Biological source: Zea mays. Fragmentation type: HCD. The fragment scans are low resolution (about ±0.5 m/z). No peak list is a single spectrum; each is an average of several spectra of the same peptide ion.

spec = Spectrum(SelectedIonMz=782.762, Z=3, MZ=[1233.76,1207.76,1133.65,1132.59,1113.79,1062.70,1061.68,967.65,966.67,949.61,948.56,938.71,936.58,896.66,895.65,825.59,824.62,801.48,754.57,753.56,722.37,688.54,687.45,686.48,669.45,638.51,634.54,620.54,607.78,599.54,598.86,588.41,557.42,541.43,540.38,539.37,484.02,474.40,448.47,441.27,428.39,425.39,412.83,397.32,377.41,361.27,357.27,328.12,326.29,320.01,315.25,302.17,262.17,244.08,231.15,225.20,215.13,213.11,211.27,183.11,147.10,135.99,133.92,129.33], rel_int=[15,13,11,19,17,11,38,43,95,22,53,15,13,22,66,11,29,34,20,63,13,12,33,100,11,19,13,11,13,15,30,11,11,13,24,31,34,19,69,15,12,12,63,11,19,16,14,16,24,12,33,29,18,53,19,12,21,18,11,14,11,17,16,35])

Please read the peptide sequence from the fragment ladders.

With a charge of 3+, the precursor at m/z 782.762 amounts to 2345.264 Da as a neutral molecule.

y series, read from the C-terminus, beginning at water plus a proton (19.018):
y1 147.10: +128.08 = K/Q
y2 262.17: +115.07 = D
y3 361.27: +99.10 = V
y4 474.40: +113.13 = L/I
y6 686.48: +212.08 = tentatively D + P, or L/I + V, order unknown
y7 801.48: +115.00 = D
y8 948.56: +147.08 = F
y9 1061.68: +113.12 = L/I
y10 1132.59: +70.91 = A
y11 1233.76: +101.17 = T
The gap from the last y ion to the whole peptide (MH+) is 1112.51, which corresponds to an unresolved gap

b series from the N-terminal end, starting value H+ (1.007):
b 539.37: +538.36 = an unresolved gap
b 638.51: +99.14 = V
b 753.56: +115.05 = D
b 824.62: +71.06 = A
b 895.65: +71.03 = A
b 966.67: +71.02 = A
b 1113.79: +147.12 = F

Putting the steps together: <538.36>VDAAAFTALFD<212.08>LVD(K/Q). This is not a full sequence. L stands for leucine or isoleucine, which have the same mass.

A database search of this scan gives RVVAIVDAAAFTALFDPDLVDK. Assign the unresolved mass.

- RVVAI: calculated 538.359, observed 538.36
- PD: calculated 212.080, observed 212.08
Total: 2345.263 Da calculated, 2345.264 Da from the precursor.

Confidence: 0.99
Fragment assignments: 147.10 y1 | 262.17 y2 | 320.01 b6^2+ | 361.27 y3 | 377.41 b7^2+ | 412.83 b8^2+ | 448.47 b9^2+ | 474.40 y4 | 484.02 b10^2+ | 539.37 b5 | 557.42 b11^2+ | 620.54 b6-H2O | 634.54 b13-H2O^2+ | 638.51 b6 | 669.45 y6-NH3 | 686.48 y6 | 687.45 y6 isotope | 753.56 b7 | 754.57 b7 isotope | 801.48 y7 | 824.62 b8 | 825.59 b8 isotope | 895.65 b9 | 896.66 b9 isotope | 938.71 a10 | 948.56 y8 | 966.67 b10 | 967.65 b10 isotope | 1061.68 y9 | 1062.70 y9 isotope | 1113.79 b11 | 1132.59 y10 | 1133.65 y10 isotope | 1233.76 y11